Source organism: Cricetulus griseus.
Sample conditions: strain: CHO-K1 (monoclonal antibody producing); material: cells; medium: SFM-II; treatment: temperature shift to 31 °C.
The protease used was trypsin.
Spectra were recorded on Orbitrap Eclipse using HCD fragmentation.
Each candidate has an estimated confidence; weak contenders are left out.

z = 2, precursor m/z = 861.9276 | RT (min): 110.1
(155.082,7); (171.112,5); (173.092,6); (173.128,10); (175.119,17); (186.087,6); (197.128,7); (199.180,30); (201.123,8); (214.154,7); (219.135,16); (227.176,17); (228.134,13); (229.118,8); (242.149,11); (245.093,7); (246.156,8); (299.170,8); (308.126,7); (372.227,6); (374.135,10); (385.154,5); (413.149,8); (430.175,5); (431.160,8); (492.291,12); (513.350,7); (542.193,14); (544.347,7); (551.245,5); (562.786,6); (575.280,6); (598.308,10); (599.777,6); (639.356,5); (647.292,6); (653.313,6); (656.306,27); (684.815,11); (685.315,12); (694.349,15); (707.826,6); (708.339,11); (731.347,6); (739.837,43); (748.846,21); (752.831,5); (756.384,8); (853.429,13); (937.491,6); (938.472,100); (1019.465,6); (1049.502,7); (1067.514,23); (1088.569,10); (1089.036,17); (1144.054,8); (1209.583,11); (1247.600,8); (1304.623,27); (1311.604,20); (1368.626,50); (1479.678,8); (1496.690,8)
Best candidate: ILQGPM[Oxidation]EPFSDFVAR, probability 85%; or IIQGPM[Oxidation]EPFSDFVAR, probability 15%
Mass alone cannot separate the I and L versions.
Modifications: oxidation on M6; Error: -2.3 ppm; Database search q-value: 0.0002; Precursor neutral mass: 1721.841 Da; Residues the ladder does not order: P5-M6, P8-F9, S10-D11, F12-V13
Matched peaks (first sequence): 175.119 y(1), 246.156 y(2), 492.291 y(4), 694.349 y(6), 938.472 y(8), 1067.514 y(9), 1311.604 y(11), 656.306 y(11)^2+, 1368.626 y(12), 684.815 y(12)^2+, 1496.690 y(13), 748.846 y(13)^2+, 227.176 b(2), 1049.502 y(9)-H2O, 1247.600 y(11)-CH4SO, 1304.623 y(12)-CH4SO, 739.837 y(13)-H2O^2+, 199.180 a(2), 155.082 internal-GP, 171.112 internal-VA, 186.087 internal-QG, 214.154 internal-LQ-CO, 242.149 internal-LQ, 245.093 internal-PM[Oxidation], 299.170 internal-LQG, 374.135 internal-PM[Oxidation]E, 430.175 internal-QGPM[Oxidation], 431.160 internal-GPM[Oxidation]E, 685.315 y(12)^2+ 13C